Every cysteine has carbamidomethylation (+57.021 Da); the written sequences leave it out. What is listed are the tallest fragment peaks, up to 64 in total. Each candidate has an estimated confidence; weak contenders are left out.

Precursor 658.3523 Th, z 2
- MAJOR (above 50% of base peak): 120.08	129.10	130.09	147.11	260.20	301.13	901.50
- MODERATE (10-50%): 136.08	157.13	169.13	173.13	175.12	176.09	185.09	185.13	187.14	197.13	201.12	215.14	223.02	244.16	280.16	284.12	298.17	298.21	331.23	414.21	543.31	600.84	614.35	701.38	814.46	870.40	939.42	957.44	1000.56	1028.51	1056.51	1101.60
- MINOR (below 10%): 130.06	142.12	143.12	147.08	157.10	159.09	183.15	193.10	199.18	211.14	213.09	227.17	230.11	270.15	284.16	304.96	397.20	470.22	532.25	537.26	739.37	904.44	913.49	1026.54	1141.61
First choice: DQREPLMSVLK, 99%
Modified residues: none
Explained intensity: 33%
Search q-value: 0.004
Protein match: Serine/threonine-protein kinase ATR (Atr, Q9JKK8)
Residues the ladder does not order: Q2-L6
Marked peaks: 147.11 = y1; 260.20 = y2; 600.84 = y10 2+; 739.37 = b6; 870.40 = b7; 957.44 = b8; 1056.51 = b9; 129.10 = y1-H2O; 130.09 = y1-NH3; 280.16 = y5-H2O 2+; 939.42 = b8-H2O; 470.22 = b8-H2O 2+; 1028.51 = a9
Apparently also in the isolation window: ITTVSLSAPDALK [z=2] - 215.14 = b2; 331.23 = y3; 543.31 = y5; 614.35 = y6; 1000.56 = y10

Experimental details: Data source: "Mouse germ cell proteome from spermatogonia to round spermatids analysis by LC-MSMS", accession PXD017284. Sample source (organism): Mus musculus. Lysis in urea/thiourea/SDS buffer, DTT reduction, IAM alkylation, trypsin digestion; high-pH reversed-phase fractionation into five fractions; Ultimate 3000 nanoLC with Q Exactive HF data-dependent MS/MS. Sample conditions: material: male germ cells; fraction: fraction 3. Enzyme: trypsin. Instrument = Q Exactive HF; fragmentation = HCD.